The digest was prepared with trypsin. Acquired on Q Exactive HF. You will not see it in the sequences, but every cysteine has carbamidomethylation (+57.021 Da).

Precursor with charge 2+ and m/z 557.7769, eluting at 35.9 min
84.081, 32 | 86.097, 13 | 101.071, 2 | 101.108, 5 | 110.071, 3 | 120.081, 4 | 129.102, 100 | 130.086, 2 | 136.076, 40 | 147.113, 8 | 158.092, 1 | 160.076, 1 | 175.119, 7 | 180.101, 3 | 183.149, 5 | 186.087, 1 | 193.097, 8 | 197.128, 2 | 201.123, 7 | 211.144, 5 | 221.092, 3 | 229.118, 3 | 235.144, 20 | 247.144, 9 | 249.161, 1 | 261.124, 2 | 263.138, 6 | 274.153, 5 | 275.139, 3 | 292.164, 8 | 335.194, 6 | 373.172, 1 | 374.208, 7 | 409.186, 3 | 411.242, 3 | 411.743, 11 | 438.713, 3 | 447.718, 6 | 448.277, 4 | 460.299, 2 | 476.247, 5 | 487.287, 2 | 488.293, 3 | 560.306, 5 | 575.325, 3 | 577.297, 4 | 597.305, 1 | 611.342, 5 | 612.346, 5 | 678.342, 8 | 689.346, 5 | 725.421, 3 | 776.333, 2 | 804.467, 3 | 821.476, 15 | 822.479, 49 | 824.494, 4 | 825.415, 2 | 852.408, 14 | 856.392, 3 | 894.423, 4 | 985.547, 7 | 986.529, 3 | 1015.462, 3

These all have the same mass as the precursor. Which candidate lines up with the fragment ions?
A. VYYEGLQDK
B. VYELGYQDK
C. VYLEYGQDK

A, sequence VYYEGLQDK. Per candidate, the matched b and y ions number 6 for A, 4 for B and 4 for C.

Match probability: 99%
Peak annotations:
- 129.102: y1-H2O
- 136.076: imm. Y
- 84.081: imm. K-NH3
- 235.144: a2
- 852.408: y7
- 86.097: imm. L/I
- 147.113: y1
- 263.138: b2
- 560.306: y5
- 689.346: y6
- 101.108: imm. K
- 1015.462: y8
- 130.086: y1-NH3
- 101.071: imm. Q
- 373.172: y3-NH3
Probably mixed in: KYPLYLSTK [z=2] - b2 292.164, y3 335.194, y4 448.277, y5 611.342, y7 821.476